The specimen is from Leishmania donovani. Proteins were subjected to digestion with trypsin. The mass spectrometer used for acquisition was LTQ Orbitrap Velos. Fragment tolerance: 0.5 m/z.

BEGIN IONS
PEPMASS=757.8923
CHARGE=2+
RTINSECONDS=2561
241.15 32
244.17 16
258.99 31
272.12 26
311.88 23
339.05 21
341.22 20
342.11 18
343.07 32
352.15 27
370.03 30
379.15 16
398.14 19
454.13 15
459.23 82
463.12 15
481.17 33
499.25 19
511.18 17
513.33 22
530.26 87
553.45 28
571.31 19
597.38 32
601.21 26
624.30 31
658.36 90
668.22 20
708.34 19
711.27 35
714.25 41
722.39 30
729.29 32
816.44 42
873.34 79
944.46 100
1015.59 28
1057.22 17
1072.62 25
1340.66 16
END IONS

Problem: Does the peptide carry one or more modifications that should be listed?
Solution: No, none to report.

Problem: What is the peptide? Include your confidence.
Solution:
1. VAAGGSGAAGSAGAAAVNR, secure, 99%

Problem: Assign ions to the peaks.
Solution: 272.12 = y2-17, 459.23 = y4, 499.25 = y12-18^2, 513.33 = y5-17, 530.26 = y5, 571.31 = b8, 601.21 = y6, 624.30 = b9-18, 658.36 = y7, 708.34 = y18^2, 711.27 = y8-18, 729.29 = y8, 816.44 = y9, 873.34 = y10, 944.46 = y11, 1015.59 = y12, 1072.62 = y13, 1340.66 = b18